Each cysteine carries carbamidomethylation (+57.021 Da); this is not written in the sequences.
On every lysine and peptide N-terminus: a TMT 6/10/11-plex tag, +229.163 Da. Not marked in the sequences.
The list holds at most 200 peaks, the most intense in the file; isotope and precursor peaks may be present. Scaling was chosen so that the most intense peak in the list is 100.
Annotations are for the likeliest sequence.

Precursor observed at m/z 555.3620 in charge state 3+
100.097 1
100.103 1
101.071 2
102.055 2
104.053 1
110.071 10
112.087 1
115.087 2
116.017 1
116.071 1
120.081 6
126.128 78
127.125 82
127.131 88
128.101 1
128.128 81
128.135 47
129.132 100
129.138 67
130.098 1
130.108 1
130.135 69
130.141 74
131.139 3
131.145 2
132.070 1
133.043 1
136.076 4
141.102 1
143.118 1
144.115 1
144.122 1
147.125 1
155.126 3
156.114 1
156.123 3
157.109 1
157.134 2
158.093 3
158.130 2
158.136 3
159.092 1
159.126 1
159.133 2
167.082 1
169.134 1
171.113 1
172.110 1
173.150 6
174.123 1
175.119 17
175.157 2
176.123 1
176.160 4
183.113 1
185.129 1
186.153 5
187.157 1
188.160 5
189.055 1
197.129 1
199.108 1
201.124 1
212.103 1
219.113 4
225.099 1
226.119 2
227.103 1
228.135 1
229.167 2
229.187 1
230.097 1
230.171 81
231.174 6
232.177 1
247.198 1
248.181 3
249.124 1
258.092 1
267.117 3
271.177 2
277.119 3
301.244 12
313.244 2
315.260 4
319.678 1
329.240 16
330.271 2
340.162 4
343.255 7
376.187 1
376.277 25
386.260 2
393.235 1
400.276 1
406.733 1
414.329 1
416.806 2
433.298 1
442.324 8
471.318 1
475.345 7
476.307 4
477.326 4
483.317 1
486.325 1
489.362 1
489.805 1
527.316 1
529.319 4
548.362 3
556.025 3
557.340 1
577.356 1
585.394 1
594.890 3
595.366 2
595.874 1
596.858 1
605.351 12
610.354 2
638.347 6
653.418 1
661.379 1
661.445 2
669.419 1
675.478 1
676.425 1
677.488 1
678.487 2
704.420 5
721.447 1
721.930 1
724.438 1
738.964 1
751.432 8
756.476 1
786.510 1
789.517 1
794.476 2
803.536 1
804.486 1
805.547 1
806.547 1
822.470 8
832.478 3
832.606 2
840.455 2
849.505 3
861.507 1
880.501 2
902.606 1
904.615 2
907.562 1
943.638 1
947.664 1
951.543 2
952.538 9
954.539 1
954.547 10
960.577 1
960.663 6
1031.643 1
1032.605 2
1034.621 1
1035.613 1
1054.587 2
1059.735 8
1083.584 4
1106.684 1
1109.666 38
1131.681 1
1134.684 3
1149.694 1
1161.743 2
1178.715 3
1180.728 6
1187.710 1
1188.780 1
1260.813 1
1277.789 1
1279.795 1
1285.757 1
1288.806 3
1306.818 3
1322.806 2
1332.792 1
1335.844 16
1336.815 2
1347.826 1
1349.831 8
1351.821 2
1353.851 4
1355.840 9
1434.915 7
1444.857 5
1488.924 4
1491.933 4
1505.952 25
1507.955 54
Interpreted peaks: [(101.071, "Q immonium"), (102.055, "E immonium"), (120.081, "F immonium"), (126.128, "reporter"), (127.125, "reporter"), (127.131, "reporter"), (128.128, "reporter"), (128.135, "reporter"), (129.132, "reporter"), (129.138, "reporter"), (130.135, "reporter"), (130.141, "reporter"), (131.139, "reporter"), (131.145, "reporter"), (230.171, "intact tag"), (231.174, "intact tag iso1"), (232.177, "intact tag iso2"), (301.244, "a1"), (329.240, "b1"), (376.187, "int(FEV)"), (376.277, "y1"), (416.806, "y3++"), (475.345, "y2"), (476.307, "b2"), (577.356, "a3"), (585.394, "int(VQK)"), (594.890, "y6++"), (595.366, "b6++"), (605.351, "b3"), (676.425, "a4"), (704.420, "b4"), (804.486, "a5"), (832.478, "b5"), (832.606, "y3"), (943.638, "y4-NH3"), (960.663, "y4"), (1059.735, "y5"), (1188.780, "y6"), (1260.813, "a7"), (1288.806, "b7"), (1335.844, "y7")]
Leading candidate: VFEVQKVK
Posterior probability: 0.99
Also possible: none found
Modified residues: only the fixed ones; Formula: C70[13C]12H137N14[15N]3O18; Precursor error: +0.0 ppm; Intensity explained: 67%; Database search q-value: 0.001; Source protein: Latexin (LXN, Q9BS40); Protein positions: 31-38; Species: Homo sapiens; Observed mass: 1663.064 Da; Residues whose order the peaks leave open: none

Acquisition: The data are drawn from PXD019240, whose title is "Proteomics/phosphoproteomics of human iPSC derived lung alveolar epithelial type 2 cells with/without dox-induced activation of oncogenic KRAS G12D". The biological material was derived from Homo sapiens. Protease used: trypsin. The experiment used Q Exactive HF-X as its mass spectrometer. Charge deconvolution was applied to those fragments whose charge was readable.